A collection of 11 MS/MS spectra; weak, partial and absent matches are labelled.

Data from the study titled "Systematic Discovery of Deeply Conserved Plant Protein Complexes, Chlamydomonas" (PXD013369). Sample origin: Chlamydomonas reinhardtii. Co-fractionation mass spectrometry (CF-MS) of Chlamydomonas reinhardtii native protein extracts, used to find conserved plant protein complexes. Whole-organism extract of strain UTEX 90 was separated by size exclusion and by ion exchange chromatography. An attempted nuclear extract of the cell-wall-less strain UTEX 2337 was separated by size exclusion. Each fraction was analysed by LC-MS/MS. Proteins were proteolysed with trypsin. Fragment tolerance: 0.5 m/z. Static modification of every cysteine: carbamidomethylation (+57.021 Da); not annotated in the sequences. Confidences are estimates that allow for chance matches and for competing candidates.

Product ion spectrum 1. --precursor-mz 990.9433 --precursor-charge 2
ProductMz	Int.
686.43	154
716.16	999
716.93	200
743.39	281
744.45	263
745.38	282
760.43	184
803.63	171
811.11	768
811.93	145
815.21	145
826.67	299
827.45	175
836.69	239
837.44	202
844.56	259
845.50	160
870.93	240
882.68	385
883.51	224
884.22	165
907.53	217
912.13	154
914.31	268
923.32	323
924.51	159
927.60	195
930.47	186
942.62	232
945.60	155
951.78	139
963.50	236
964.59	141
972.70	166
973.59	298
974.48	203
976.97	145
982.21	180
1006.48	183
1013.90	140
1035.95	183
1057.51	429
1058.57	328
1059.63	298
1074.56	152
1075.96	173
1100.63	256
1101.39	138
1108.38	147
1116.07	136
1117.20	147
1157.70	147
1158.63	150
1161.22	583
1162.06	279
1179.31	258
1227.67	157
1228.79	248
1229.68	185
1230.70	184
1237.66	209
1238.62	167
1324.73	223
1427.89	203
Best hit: SAAFDHDDDVFGVDAAATR at M+1
How sure: toss-up, 45%
Other candidates: none
Assignments: 743.39 is y8-17 | 907.53 is y9 | 760.43 is y8 | 1006.48 is y10

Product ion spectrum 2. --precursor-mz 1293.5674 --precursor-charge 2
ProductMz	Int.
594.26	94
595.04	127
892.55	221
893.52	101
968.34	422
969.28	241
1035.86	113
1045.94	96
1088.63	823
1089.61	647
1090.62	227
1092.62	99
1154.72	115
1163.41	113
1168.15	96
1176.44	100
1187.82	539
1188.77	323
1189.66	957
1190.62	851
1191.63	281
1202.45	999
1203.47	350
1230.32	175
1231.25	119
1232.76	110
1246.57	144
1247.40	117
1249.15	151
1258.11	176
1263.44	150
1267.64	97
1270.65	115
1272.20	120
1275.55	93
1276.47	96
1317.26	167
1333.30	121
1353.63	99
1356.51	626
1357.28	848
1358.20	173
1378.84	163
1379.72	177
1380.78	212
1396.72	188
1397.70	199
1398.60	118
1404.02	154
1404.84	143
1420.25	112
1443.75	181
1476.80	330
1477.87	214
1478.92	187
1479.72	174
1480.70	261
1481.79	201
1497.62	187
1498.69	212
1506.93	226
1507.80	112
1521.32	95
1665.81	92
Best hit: NFACGDQQCTTITPVSESEGLDR at M+1
How sure: toss-up, 60%
Other candidates: none
Assignments: 1189.66 is y11 | 1190.62 is y11 13C | 1088.63 is y10 | 1089.61 is y10 13C | 1480.70 is b13-17 | 892.55 is y8 | 1498.69 is b13 13C | 1481.79 is b13-17 13C | 1397.70 is b12 13C | 1396.72 is b12 | 1497.62 is b13 | 1379.72 is b12-17 | 1404.02 is y13 | 1404.84 is y13 13C

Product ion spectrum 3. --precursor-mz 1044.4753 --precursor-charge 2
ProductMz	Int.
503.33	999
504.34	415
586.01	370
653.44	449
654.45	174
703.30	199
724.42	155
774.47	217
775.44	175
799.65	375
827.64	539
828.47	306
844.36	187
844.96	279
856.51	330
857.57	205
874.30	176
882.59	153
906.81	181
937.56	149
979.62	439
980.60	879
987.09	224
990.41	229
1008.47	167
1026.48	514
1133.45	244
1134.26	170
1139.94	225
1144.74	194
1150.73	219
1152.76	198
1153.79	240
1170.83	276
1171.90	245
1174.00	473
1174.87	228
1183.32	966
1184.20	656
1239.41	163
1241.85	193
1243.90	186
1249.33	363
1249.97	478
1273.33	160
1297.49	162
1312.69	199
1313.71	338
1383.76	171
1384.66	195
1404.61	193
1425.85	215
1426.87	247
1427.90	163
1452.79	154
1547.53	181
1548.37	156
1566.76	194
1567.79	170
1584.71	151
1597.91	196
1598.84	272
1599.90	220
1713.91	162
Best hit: NCVDGDLCSQ[Deamidated]YASIPMKK at M+1
How sure: toss-up, 50%
Other candidates: N[Deamidated]CVDGDLCSQYASIPMKK at M+1 [long shot, 35%]
Assignments, taking the likeliest candidate: 503.33 is y4 | 504.34 is y4 13C | 1313.71 is y11 | 1598.84 is y14 | 1426.87 is y12 | 1133.45 is b10-17 | 1153.79 is y10 | 987.09 is y17^2 | 1599.90 is y14 13C | 774.47 is y7 or b7 | 703.30 is y6 | 1384.66 is b12 | 1566.76 is b14-18 | 1134.26 is b10-17 13C | 1567.79 is b14-18 13C | 1427.90 is y12 13C | 1713.91 is y15 | 1584.71 is b14 | 937.56 is y8

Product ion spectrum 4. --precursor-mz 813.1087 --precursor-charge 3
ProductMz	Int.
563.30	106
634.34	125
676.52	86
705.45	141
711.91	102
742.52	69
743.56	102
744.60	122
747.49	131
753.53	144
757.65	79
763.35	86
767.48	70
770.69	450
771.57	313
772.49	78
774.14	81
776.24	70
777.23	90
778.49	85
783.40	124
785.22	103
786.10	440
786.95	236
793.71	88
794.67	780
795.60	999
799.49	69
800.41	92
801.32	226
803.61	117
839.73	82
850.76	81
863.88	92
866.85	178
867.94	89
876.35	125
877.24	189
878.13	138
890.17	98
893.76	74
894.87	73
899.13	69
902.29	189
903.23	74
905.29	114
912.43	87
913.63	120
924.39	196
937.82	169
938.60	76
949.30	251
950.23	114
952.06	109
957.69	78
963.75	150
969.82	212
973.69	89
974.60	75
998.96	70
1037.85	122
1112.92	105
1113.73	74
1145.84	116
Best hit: unassigned

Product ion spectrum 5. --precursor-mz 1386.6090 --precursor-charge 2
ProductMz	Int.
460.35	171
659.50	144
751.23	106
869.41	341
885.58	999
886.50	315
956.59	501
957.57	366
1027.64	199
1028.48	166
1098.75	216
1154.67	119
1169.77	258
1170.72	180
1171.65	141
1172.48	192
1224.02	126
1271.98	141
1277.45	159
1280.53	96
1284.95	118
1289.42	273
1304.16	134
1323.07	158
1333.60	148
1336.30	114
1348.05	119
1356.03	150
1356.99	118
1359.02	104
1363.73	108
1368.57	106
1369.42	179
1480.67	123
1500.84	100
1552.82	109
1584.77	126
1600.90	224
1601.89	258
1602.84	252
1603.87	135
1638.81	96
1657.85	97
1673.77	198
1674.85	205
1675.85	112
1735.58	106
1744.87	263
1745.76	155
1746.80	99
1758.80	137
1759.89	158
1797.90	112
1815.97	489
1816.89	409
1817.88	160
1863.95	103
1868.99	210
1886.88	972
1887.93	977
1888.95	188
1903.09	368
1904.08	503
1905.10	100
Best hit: GHGAAASSDDGSSAGSTGEAAAAPEAQGAQGK at M+1
How sure: very likely, 90%
Other candidates: none
Bonds covered: 10 of 31; Residues the ladder does not order: G1-H2, G3-D10, G11-A14, G15-E19, P24-E25, A26-Q27, G28-K32
Assignments: 885.58 is y9 | 1887.93 is b23 13C | 1886.88 is b23 | 1904.08 is y22 13C | 956.59 is y10 | 1815.97 is b22 | 1816.89 is b22 13C | 1903.09 is y22 | 957.57 is y10 13C | 869.41 is b10 | 886.50 is y9 13C | 1289.42 is y30^2 | 1744.87 is b21 | 1169.77 is y13 | 1601.89 is y18 13C | 1600.90 is y18 | 1098.75 is y12 | 1868.99 is b23-18 | 1674.85 is b20 13C | 1027.64 is y11 | 1673.77 is b20 | 1170.72 is y13 13C | 460.35 is y5 | 1028.48 is y11 13C | 1745.76 is b21 13C | 659.50 is y7 | 1584.77 is b19-18 | 1797.90 is b22-18

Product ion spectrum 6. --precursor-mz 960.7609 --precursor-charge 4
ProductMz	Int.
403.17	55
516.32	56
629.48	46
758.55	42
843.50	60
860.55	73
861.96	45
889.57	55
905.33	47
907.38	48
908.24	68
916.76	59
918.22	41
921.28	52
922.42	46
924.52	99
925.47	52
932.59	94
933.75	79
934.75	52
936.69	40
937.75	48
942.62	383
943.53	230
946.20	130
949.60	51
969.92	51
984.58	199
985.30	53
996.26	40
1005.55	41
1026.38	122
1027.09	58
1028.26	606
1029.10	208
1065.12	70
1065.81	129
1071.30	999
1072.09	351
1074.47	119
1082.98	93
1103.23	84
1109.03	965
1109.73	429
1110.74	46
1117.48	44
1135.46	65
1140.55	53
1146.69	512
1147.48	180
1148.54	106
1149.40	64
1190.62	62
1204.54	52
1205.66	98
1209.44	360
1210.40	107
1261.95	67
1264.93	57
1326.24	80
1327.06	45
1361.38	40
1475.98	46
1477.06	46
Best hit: ITGMLLEMDNAELLMLLESHEALVSKVDEAIAVLK at M+1
How sure: long shot, 25%
Other candidates: ITGMLLEMDN[Deamidated]AELLMLLESHEALVSKVDEAIAVLK [long shot, 5%]
Either deamidation, or the instrument picked a heavier isotope.
Assignments, taking the likeliest candidate: 1071.30 is y29^3 | 1109.03 is y30^3 | 1028.26 is y28^3 | 1146.69 is y31^3 | 942.62 is b17-18^2 | 1209.44 is y33^3 | 984.58 is y27^3 | 946.20 is y26^3 | 1026.38 is y19^2 | 1082.98 is y20^2 | 516.32 is b5 | 403.17 is b4 | 889.57 is b8 | 1475.98 is y27^2 | 629.48 is b6 | 758.55 is b7 | 1361.38 is y25^2

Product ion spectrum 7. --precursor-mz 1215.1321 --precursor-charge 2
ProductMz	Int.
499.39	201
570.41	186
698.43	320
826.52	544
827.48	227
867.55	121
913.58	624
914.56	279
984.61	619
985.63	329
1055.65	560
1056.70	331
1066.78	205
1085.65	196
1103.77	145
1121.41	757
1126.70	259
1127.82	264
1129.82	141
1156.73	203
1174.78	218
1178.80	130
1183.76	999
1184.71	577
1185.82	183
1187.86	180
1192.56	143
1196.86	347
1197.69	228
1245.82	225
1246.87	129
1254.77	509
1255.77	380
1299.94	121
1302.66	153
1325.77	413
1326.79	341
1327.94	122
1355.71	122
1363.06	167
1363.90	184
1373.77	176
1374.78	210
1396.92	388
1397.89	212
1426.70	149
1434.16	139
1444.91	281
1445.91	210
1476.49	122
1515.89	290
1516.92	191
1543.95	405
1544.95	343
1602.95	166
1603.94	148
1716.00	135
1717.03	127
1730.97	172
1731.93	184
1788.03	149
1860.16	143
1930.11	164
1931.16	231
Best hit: EVATQLATAFAAAGAAASGAGAAGAVPR at M+1
How sure: near certain, 99%
Other candidates: none
Bonds covered: 15 of 27; Residues the ladder does not order: E1-A7, T8-A9, G19-A20, G24-R28
Assignments: 1183.76 is y15 | 913.58 is y11 | 984.61 is y12 | 1184.71 is y15 13C | 1055.65 is y13 | 826.52 is y10 | 1254.77 is y16 | 1325.77 is y17 | 1543.95 is y19 | 1396.92 is y18 | 1255.77 is y16 13C | 1544.95 is y19 13C | 1326.79 is y17 13C | 1056.70 is y13 13C | 985.63 is y12 13C | 698.43 is y8 | 1515.89 is b17 | 1444.91 is b16 | 914.56 is y11 13C | 1126.70 is y14 | 1931.16 is b23 13C | 827.48 is y10 13C | 1245.82 is b13 | 1174.78 is b12 | 1397.89 is y18 13C | 1445.91 is b16 13C | 1156.73 is b12-18 | 499.39 is y5 | 1085.65 is b11-18 | 1516.92 is b17 13C | 570.41 is y6 | 1731.93 is b20 13C | 1373.77 is b15 | 1730.97 is b20 | 1602.95 is b18 | 1930.11 is b23 | 1302.66 is b14 | 1788.03 is b21 | 1603.94 is b18 13C | 1103.77 is b11 | 1716.00 is y21 | 1246.87 is b13 13C | 1717.03 is y21 13C | 1355.71 is b15-18 | 867.55 is b9-18

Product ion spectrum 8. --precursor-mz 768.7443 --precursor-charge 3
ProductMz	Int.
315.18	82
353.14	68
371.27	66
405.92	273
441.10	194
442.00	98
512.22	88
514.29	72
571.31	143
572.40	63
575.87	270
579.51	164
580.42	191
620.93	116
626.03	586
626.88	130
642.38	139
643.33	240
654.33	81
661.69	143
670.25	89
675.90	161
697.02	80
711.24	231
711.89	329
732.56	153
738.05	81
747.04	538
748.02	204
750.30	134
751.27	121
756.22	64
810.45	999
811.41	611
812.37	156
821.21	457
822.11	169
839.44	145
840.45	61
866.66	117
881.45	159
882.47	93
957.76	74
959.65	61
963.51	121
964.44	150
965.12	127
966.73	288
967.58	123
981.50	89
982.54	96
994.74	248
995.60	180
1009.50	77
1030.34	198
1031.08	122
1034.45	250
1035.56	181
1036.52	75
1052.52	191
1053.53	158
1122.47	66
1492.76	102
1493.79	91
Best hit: LASVPSGGAVAAAPSGGAAPAAGGAAAPK at M+2
How sure: very likely, 90%
Other candidates: none
Bonds covered: 14 of 28; Residues the ladder does not order: L1-V4, P5-V10, P14-G16, P20-A21, G24-A26, P28-K29
Assignments: 810.45 is y10 | 811.41 is y10 13C | 626.03 is y16^2 | 747.04 is b19^2 | 966.73 is y25^2 | 405.92 is y10^2 | 1034.45 is b13-18 | 994.74 is b26^2 | 711.24 is b18^2 | 1030.34 is b27^2 | 1052.52 is b13 | 1035.56 is b13-18 13C | 675.90 is b17^2 | 881.45 is y11 | 1053.53 is b13 13C | 732.56 is y19^2 | 839.44 is b10 | 661.69 is y17^2 | 571.31 is y7 | 642.38 is y8 | 963.51 is b12-18 | 866.66 is b22^2 | 1492.76 is b19 | 882.47 is y11 13C | 1493.79 is b19 13C | 981.50 is b12 | 315.18 is y3 | 738.05 is b19-18^2 | 697.02 is y18^2 | 1009.50 is y13 | 957.76 is y25-18^2 | 514.29 is y6 | 353.14 is b4-18 | 371.27 is b4 | 572.40 is y7 13C | 840.45 is b10 13C

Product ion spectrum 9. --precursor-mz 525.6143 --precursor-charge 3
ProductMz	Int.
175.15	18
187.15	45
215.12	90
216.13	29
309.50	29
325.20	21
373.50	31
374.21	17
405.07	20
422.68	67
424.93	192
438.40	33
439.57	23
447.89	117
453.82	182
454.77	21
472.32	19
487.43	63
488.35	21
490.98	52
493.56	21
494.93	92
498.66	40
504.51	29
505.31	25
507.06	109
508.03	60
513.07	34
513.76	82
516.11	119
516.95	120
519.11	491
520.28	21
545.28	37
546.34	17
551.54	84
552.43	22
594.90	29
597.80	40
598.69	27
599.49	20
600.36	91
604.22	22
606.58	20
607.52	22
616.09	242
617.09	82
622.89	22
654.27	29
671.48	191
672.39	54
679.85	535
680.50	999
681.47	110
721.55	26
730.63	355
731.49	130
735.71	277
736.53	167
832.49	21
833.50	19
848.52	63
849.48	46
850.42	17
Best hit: LTQELLEEADQKR at M+2
How sure: near certain, 99%
Other candidates: none
Bonds covered: 7 of 12; Residues the ladder does not order: E7-K12
Assignments: 679.85 is y11^2 | 519.11 is p-18^3 | 730.63 is y12^2 | 616.09 is y10^2 | 453.82 is y11^3 | 494.93 is y8^2 | 600.36 is y5-17 | 215.12 is b2 | 551.54 is y9^2 | 187.15 is a2 | 438.40 is y7^2 | 325.20 is b3-18 | 472.32 is b4 | 175.15 is y1

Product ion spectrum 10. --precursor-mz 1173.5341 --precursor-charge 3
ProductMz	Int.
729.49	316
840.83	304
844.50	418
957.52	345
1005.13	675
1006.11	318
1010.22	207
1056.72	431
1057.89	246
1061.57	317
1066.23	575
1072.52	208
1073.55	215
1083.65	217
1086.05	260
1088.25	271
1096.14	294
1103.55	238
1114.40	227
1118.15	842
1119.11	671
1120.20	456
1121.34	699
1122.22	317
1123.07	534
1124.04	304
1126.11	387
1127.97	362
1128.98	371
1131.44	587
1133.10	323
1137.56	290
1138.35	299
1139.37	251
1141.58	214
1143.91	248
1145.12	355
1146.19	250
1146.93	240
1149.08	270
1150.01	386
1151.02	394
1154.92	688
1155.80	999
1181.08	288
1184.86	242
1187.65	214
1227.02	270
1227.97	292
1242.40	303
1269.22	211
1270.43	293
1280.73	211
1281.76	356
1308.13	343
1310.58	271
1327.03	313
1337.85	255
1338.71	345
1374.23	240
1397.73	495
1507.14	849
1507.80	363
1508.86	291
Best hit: ASDSDDDSDASPDSESGSIPIWVGAVLDPLLACR at M+1
How sure: very likely, 90%
Other candidates: none
Bonds covered: 8 of 33; Residues the ladder does not order: A1-A10, P12-W22, G24-A25, P29-R34
Assignments: 1118.15 is b22^2 | 1066.23 is b11 | 1056.72 is y9 | 844.50 is y7 | 957.52 is y8 | 729.49 is y6 | 1270.43 is y24^2 | 1227.02 is y23^2 | 1337.85 is b27^2 | 1057.89 is y9 13C | 1184.86 is y11

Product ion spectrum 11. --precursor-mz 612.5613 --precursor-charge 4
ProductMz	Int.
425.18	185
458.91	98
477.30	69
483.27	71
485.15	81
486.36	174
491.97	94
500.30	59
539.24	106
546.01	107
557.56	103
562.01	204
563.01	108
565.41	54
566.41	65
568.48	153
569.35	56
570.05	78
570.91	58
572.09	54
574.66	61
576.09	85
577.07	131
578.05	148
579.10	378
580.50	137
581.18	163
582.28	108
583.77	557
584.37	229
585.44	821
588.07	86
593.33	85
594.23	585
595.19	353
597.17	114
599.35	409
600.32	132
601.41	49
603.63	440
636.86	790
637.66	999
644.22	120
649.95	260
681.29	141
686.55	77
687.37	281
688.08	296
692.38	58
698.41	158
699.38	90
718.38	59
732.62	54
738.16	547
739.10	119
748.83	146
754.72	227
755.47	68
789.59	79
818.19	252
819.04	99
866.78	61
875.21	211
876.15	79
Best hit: ANWQVVNCTTPANYFHVLRR at M+1
How sure: near certain, 99%
Other candidates: none
Bonds covered: 6 of 19; Residues the ladder does not order: A1-Q4, T10-R20
Assignments: 583.77 is y14^3 | 738.16 is y12^2 | 599.35 is b5 | 687.37 is y11^2 | 818.19 is y13^2 | 875.21 is y14^2 or b15-18^2 | 698.41 is b6 | 681.29 is b6-17 | 600.32 is b5 13C | 699.38 is b6 13C | 483.27 is b4-17 | 500.30 is b4